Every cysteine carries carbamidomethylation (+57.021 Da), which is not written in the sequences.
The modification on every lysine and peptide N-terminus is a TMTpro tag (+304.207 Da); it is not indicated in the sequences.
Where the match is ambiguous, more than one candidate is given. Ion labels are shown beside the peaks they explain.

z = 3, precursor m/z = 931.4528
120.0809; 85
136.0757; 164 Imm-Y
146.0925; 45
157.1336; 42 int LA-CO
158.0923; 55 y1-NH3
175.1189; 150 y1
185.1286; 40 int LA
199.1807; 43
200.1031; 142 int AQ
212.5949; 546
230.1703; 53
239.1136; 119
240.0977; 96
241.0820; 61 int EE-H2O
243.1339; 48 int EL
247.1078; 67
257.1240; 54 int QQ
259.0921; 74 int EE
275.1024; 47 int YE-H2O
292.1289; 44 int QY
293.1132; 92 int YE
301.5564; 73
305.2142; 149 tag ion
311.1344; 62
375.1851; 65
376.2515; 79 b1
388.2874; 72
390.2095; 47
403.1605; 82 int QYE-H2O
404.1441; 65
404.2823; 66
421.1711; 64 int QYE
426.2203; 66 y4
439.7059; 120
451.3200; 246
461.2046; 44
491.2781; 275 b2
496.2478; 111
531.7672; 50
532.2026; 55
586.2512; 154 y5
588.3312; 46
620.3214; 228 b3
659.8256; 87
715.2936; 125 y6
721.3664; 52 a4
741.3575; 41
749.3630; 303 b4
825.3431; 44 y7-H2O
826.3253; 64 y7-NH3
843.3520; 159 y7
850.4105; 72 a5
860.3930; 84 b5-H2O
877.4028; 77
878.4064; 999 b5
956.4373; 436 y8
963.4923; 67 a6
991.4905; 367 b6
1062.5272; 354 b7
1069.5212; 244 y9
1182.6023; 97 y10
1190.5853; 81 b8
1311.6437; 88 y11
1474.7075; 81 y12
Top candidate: ADEEELAQQYELIIQECGHGR, probability 99%
Modifications: only the fixed ones | Calculated monoisotopic mass: 2791.3408 Da | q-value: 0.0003 | Species: Rattus norvegicus | Neutral mass: 2791.337 Da | Stretches of unproven order: G18-G20

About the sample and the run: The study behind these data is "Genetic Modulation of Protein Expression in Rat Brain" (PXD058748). The biological material was derived from Rattus norvegicus. Digestion was done with trypsin. The instrument was Orbitrap Fusion, and the fragmentation method was HCD.